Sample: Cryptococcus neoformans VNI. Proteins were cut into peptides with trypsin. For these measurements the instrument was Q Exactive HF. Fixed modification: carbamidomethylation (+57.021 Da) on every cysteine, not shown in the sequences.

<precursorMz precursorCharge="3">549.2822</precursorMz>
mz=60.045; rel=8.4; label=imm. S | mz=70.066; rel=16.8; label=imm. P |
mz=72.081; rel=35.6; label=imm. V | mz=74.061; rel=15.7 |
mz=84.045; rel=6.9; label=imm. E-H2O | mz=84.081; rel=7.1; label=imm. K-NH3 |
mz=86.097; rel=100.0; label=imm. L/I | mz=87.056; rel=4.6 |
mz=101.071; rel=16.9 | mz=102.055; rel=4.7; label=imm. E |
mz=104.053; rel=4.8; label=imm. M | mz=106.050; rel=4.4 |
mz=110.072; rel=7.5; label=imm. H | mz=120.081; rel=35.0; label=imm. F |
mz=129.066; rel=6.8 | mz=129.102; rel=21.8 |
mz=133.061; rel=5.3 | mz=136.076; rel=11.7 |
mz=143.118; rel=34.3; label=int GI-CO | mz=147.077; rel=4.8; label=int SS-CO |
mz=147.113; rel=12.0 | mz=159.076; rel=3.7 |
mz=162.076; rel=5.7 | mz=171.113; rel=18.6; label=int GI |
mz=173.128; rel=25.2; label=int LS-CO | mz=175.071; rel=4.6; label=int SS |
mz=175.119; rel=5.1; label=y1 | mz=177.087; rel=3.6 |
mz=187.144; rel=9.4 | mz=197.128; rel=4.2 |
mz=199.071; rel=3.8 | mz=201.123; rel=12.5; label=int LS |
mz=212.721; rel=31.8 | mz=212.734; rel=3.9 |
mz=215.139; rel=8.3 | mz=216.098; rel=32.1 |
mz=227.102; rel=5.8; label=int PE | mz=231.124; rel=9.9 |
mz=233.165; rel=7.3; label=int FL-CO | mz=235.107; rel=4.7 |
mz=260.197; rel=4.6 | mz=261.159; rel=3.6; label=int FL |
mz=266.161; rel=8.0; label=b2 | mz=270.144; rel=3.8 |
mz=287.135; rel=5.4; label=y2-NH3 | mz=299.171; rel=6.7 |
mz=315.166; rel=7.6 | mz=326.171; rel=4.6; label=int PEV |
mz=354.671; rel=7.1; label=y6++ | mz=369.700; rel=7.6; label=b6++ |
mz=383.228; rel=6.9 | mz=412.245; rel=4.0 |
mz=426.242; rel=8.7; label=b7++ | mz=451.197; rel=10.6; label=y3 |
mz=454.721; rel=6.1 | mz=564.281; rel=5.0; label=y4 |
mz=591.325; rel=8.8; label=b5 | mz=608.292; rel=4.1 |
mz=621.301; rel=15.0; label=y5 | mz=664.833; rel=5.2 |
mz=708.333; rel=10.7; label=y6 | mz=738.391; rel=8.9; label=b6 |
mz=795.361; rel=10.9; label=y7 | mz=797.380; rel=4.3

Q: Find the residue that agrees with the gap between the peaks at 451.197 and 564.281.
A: The residue mass of leucine or isoleucine (L/I) is 113.084, which matches the gap of 113.084.

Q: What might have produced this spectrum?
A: KHPEVFLSSGIM[+15.9949]ER (0.99)